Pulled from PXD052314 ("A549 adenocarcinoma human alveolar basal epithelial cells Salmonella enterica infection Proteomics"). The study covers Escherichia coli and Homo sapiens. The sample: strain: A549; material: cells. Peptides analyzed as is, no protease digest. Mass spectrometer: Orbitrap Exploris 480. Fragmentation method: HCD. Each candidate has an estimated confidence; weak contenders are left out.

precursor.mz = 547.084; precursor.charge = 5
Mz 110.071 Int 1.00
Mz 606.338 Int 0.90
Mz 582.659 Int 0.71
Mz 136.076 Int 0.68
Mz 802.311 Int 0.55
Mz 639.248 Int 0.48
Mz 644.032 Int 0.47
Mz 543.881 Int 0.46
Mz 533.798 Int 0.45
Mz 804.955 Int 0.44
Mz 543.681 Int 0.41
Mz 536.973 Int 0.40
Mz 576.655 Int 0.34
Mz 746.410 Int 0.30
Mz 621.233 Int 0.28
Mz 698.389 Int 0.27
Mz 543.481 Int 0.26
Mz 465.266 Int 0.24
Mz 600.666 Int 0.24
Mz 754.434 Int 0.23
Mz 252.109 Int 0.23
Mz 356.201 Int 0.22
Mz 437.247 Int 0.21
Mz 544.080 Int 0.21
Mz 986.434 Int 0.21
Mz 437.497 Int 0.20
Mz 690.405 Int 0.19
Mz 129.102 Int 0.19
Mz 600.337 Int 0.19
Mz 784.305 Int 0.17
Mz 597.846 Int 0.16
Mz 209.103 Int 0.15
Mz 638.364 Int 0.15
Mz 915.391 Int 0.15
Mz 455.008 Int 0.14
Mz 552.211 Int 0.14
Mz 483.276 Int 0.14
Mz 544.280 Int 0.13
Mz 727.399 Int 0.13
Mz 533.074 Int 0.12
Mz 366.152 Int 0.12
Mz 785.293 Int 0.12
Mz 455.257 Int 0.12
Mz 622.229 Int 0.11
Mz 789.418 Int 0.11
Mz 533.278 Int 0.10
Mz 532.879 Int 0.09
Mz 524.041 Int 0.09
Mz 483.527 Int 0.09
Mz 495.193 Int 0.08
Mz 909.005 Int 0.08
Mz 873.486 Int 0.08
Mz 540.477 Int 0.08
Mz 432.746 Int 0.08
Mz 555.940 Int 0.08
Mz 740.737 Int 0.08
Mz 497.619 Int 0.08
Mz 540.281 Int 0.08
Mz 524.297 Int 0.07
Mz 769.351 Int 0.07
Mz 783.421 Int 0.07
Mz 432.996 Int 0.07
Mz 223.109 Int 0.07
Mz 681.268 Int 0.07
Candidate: HNNEGSYLAHTQGKKHQTNLARRA
Confidence in the match: very strong, 99%
Monoisotopic mass: 2730.3811 Da
Explained intensity: 77%
Bond coverage: 14 of 23
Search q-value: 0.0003
Protein's organism: Homo sapiens
Neutral mass: 2730.384 Da
Order not fixed by the main ion series: H1-N2, G13-K14, Q17-A24
Matched peaks:
m/z 110.071: Imm-H
m/z 136.076: Imm-Y
m/z 209.103: internal-AH
m/z 252.109: b2+
m/z 356.201: y9+++
m/z 366.152: b3+
m/z 465.266: y8++
m/z 495.193: b4+
m/z 533.798: y9++
m/z 536.973: y14+++
m/z 543.481: precursor-H2O^5
m/z 543.681: precursor-NH3^5
m/z 543.881: precursor-NH3^5 isotope
m/z 544.080: precursor-NH3^5 2nd isotope
m/z 544.280: precursor-NH3^5 3rd isotope
m/z 552.211: b5+
m/z 555.940: b15+++
m/z 582.659: y15+++
m/z 597.846: y10++
m/z 606.338: y16+++
m/z 621.233: b6-H2O+
m/z 639.248: b6+
m/z 644.032: y17+++
m/z 690.405: y12++
m/z 698.389: y18+++
m/z 727.399: y19+++
m/z 746.410: y20+++
m/z 754.434: y13++
m/z 784.305: b7-H2O+
m/z 785.293: b7-NH3+
m/z 789.418: y21+++
m/z 802.311: b7+
m/z 804.955: y14++
m/z 873.486: y15++
m/z 909.005: y16++
m/z 915.391: b8+
m/z 986.434: b9+